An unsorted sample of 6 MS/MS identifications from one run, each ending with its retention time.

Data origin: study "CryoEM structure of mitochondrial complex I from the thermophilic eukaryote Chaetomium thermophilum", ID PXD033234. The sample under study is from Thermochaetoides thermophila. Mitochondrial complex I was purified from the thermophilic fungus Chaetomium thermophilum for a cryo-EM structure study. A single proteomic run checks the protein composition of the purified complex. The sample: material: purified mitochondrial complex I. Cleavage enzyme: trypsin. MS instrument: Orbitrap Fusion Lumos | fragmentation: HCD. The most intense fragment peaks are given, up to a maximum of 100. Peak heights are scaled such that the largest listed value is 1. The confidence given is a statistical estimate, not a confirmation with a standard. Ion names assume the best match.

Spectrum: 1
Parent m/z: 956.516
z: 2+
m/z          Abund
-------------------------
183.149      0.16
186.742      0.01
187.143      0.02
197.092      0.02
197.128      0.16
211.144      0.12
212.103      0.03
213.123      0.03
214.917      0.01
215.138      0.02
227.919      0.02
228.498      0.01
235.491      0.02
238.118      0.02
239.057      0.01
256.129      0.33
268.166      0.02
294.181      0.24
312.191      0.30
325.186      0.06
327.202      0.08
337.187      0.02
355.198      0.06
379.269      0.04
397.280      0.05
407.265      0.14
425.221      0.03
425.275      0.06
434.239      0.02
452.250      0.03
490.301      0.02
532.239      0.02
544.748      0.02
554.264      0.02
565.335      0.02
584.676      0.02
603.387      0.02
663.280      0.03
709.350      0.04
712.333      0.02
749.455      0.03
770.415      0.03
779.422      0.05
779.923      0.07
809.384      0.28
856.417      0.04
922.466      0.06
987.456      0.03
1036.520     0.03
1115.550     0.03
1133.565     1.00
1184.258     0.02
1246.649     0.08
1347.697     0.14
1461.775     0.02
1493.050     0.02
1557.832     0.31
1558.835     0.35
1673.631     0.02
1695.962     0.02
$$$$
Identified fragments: 183.149 = int PI-CO, 187.143 = int IT-CO, 197.128 = int PV, 211.144 = int PI, 212.103 = int PN, 215.138 = int IT, 238.118 = b3-H2O, 256.129 = b3, 268.166 = int APV, 294.181 = int PVP, 312.191 = int PIT, 325.186 = int IPN, 327.202 = a4, 337.187 = b4-H2O, 355.198 = b4, 407.265 = int PVPI, 425.221 = y3, 425.275 = int PITI, 434.239 = b5-H2O, 452.250 = b5, 532.239 = int PSAEF, 554.264 = y4, 565.335 = b6, 663.280 = int PSAEFM, 712.333 = y6, 770.415 = y14-H2O++, 779.422 = y14++, 779.923 = y14++ 13C, 809.384 = y7, 922.466 = y8, 1036.520 = y9, 1115.550 = y10-H2O, 1133.565 = y10, 1246.649 = y11, 1347.697 = y12, 1557.832 = y14, 1558.835 = y14 13C
Assignment: SAPVPITIPNLPSAEFMK (confidence 98%)
Recorded at 49.9 min

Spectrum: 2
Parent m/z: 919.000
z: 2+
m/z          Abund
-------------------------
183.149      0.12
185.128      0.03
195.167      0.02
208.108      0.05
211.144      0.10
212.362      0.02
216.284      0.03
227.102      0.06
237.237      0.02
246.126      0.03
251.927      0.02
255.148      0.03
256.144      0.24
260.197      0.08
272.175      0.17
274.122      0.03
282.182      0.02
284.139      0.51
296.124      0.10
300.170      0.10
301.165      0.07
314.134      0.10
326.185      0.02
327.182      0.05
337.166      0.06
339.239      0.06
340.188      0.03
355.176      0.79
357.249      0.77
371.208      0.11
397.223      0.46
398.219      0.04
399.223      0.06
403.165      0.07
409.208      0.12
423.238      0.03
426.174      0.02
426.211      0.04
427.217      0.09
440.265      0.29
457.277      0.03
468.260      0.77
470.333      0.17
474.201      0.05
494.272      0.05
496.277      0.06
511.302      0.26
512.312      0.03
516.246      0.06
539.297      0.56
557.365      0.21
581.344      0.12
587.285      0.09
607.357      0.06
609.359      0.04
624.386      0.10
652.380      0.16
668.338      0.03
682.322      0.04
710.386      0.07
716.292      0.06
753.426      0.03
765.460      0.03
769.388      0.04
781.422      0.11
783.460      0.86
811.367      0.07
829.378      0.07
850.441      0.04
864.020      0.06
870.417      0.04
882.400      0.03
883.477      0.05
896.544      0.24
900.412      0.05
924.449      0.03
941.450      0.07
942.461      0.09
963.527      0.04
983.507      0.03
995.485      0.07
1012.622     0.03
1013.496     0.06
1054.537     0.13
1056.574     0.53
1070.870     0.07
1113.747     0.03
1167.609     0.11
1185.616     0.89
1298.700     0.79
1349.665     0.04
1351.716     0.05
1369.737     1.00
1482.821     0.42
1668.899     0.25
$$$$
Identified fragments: 183.149 = int LP-CO, 185.128 = int LA, 211.144 = int LP, 227.102 = int PE, 246.126 = int C(+57.02)L-CO, 256.144 = int PW-CO, 260.197 = y2, 272.175 = int WL-CO, 274.122 = int C(+57.02)L, 284.139 = int PW, 296.124 = int PES-H2O, 300.170 = int WL, 314.134 = int PES, 327.182 = a3, 337.166 = b3-H2O, 339.239 = y3-H2O, 340.188 = int LPE, 355.176 = b3, 357.249 = y3, 371.208 = int WLA, 397.223 = int PWL, 403.165 = int IEC(+57.02), 427.217 = int LPES, 440.265 = y8-NH3++, 468.260 = b4, 470.333 = y4, 474.201 = int AIEC(+57.02), 511.302 = a5, 516.246 = int IEC(+57.02)L, 539.297 = b5, 557.365 = y5, 581.344 = int PWLAI, 624.386 = a6, 652.380 = b6, 710.386 = int PWLAIE, 753.426 = a7, 781.422 = b7, 783.460 = y7, 883.477 = y15++, 896.544 = y8, 941.450 = b8, 1054.537 = b9, 1056.574 = y9, 1167.609 = y10-H2O, 1185.616 = y10, 1298.700 = y11, 1349.665 = b12-H2O, 1351.716 = y12-H2O, 1369.737 = y12, 1482.821 = y13, 1668.899 = y14
Assignment: APWLAIEC(+57.02)LPESLPLK (confidence 99%)
Recorded at 53.0 min

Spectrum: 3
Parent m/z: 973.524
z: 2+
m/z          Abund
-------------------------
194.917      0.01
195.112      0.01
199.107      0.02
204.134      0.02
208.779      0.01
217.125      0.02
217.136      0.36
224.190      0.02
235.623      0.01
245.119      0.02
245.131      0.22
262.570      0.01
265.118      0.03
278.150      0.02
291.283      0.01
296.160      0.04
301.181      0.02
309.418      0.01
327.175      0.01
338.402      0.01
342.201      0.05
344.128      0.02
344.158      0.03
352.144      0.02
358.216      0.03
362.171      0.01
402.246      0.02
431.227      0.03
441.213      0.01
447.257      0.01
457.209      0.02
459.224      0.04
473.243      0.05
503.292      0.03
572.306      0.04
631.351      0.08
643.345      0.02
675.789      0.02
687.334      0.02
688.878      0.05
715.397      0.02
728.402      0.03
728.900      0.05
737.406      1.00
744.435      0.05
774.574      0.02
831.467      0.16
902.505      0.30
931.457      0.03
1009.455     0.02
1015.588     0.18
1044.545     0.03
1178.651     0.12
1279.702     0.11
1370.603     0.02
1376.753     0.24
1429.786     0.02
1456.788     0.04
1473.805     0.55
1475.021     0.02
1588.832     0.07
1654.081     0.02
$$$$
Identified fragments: 195.112 = int PP, 199.107 = int PT, 217.136 = a2, 245.131 = b2, 265.118 = int TY, 278.150 = int PPT-H2O, 296.160 = int PPT, 342.201 = int LLD, 344.158 = int QTN, 358.216 = b3, 362.171 = int PTY, 402.246 = y3, 459.224 = int PPTY, 473.243 = b4, 503.292 = y4, 572.306 = int PPTYL, 631.351 = y5, 643.345 = int PPTYLA, 688.878 = y12++, 728.402 = y13-H2O++, 728.900 = y13-NH3++, 737.406 = y13++, 744.435 = y6, 831.467 = y7, 902.505 = y8, 931.457 = b8, 1015.588 = y9, 1044.545 = b9, 1178.651 = y10, 1279.702 = y11, 1376.753 = y12, 1456.788 = y13-NH3, 1473.805 = y13, 1588.832 = y14
Assignment: MLLDPPTYLASLQTNIR (confidence 99%)
Recorded at 50.2 min

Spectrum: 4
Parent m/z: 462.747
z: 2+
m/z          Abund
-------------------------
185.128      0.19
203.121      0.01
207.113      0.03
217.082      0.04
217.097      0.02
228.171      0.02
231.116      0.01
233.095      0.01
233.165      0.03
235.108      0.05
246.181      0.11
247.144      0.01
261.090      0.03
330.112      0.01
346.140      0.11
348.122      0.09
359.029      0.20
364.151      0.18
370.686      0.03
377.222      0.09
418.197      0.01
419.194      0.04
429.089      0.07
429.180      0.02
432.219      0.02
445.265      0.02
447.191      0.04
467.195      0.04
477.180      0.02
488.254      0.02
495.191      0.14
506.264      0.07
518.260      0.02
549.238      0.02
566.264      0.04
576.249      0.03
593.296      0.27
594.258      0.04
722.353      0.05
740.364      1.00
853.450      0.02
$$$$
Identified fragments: 185.128 = b2, 203.121 = int MV-CO, 207.113 = int FS-CO, 217.082 = int SE, 217.097 = int FS-H2O, 228.171 = y2-H2O, 231.116 = int MV, 233.095 = int EM-CO, 235.108 = int FS, 246.181 = y2, 261.090 = int EM, 330.112 = int SEM-H2O, 346.140 = int FSE-H2O, 348.122 = int SEM, 364.151 = int FSE, 370.686 = y6++, 377.222 = y3, 447.191 = int SEMV, 488.254 = y4-H2O, 495.191 = int FSEM, 506.264 = y4, 593.296 = y5, 722.353 = y6-H2O, 740.364 = y6, 853.450 = y7
Assignment: AIFSEMVK (confidence 99%)
Recorded at 36.4 min

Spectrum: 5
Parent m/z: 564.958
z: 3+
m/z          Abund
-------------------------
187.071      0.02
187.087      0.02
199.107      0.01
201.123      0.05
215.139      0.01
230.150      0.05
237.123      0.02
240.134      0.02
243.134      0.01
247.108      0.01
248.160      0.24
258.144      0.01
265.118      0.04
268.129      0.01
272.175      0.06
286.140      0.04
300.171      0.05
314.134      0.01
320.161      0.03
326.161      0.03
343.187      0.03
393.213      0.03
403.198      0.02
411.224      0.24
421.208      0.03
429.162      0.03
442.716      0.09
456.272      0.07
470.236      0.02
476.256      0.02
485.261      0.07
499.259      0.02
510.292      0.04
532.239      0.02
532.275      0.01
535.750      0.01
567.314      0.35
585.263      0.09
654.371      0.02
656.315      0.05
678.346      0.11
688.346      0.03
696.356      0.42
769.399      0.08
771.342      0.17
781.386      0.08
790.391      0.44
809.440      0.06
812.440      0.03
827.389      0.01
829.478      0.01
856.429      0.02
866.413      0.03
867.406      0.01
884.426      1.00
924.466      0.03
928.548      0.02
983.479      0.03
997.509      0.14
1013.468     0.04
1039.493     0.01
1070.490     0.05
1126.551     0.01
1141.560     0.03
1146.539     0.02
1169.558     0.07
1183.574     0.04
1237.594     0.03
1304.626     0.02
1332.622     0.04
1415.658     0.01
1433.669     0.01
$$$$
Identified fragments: 187.071 = int EG, 199.107 = int PT, 215.139 = int IE-CO, 230.150 = y2-H2O, 237.123 = int YT-CO, 243.134 = int IE, 247.108 = int YT-H2O, 248.160 = y2, 265.118 = int YT, 268.129 = int EGV-H2O, 272.175 = a2, 286.140 = int EGV, 300.171 = b2, 314.134 = int PTD, 320.161 = int GVY, 343.187 = int WR, 393.213 = y3-H2O, 411.224 = y3, 421.208 = int GVYT, 429.162 = int PTDD, 442.716 = b7++, 456.272 = b3, 470.236 = int RPTD, 499.259 = b8++, 510.292 = y4, 567.314 = y5, 654.371 = b5, 678.346 = y6-H2O, 688.346 = y12-H2O++, 696.356 = y6, 769.399 = b6, 781.386 = y13-H2O++, 790.391 = y13++, 809.440 = y7, 856.429 = a7, 866.413 = b7-H2O, 867.406 = b7-NH3, 884.426 = b7, 924.466 = y8, 997.509 = b8, 1039.493 = y9, 1126.551 = b9, 1183.574 = b10, 1237.594 = y11
Assignment: IWRPTDDIEGVYTK (confidence 99%)
Recorded at 36.5 min

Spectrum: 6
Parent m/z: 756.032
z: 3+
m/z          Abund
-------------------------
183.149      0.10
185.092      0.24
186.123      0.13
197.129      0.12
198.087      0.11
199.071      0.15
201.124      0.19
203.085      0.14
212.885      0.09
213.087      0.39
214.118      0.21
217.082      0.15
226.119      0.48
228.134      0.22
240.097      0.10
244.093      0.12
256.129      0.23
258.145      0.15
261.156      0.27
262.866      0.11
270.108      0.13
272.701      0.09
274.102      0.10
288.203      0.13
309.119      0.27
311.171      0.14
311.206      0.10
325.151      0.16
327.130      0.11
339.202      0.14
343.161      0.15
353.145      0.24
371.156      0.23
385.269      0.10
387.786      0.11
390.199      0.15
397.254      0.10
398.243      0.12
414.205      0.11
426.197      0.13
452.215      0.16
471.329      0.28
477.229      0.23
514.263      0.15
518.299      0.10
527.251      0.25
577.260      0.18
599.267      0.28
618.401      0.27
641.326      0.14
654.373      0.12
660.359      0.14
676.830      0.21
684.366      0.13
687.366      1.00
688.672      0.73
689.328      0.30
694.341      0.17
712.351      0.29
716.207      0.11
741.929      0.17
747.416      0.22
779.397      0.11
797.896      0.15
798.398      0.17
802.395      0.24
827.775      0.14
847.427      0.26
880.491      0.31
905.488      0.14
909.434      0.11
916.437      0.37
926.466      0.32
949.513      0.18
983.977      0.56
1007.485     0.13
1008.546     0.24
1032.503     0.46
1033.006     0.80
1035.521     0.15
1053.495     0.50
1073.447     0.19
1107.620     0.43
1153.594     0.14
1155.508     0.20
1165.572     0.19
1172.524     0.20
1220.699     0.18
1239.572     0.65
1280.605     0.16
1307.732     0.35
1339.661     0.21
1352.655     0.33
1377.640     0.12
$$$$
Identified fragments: 186.123 = y2-H2O, 203.085 = b2, 244.093 = int EGG, 258.145 = int GTV, 261.156 = y3, 270.108 = int PDG, 274.102 = int DGT, 327.130 = int NDP, 371.156 = int PDGT, 390.199 = y4, 477.229 = y5, 527.251 = y10++, 599.267 = int PDGTVE, 676.830 = y12++, 687.366 = y7, 688.672 = y19+++, 797.896 = y14++, 798.398 = y14++ 13C, 802.395 = y8, 847.427 = y15++, 916.437 = y9, 926.466 = y17++, 983.977 = y18++, 1032.503 = y19++, 1033.006 = y19++ 13C, 1053.495 = y10, 1239.572 = y11, 1352.655 = y12
Assignment: AMPDGTVEIIWHNDPLSEGGK (confidence 99%)
Recorded at 43.5 min